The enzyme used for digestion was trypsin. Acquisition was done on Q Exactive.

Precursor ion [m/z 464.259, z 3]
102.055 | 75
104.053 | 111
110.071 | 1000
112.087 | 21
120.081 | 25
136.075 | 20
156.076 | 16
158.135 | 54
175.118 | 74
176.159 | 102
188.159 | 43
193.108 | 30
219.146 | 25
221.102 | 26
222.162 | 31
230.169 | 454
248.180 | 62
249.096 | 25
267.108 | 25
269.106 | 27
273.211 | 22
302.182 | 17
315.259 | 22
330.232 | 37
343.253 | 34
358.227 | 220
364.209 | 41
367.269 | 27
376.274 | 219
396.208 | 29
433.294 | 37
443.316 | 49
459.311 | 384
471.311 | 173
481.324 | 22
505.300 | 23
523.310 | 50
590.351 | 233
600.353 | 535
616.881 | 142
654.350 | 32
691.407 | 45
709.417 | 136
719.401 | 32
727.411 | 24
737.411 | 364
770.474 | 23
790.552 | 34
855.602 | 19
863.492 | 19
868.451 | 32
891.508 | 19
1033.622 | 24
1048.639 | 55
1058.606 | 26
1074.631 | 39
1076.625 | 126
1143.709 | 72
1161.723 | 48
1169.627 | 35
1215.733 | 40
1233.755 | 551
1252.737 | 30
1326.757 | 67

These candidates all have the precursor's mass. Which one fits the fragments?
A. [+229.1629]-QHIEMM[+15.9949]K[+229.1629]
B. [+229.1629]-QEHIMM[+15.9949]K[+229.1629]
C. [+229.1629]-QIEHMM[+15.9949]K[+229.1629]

Final answer: C, [+229.1629]-QIEHMM[+15.9949]K[+229.1629].

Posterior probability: 0.99
Fragment assignments: y1+ (376.274), y2+ (523.310), y3+ (654.350), y4++ (396.208), b1+ (358.227), b2+ (471.311), b3+ (600.353), b4+ (737.411), b5+ (868.451), y2-CH4SO+ (459.311), y2-H2O+ (505.300), y3-CH4SO+ (590.351), y4-CH4SO+ (727.411), y4-CH4SO++ (364.209), b4-H2O+ (719.401), a1+ (330.232), a2+ (443.316), a4+ (709.417), internal EH-H2O (249.096), internal EH (267.108), internal HM (269.106), immonium E (102.055), immonium M (104.053), immonium H (110.071), whole tag (230.169)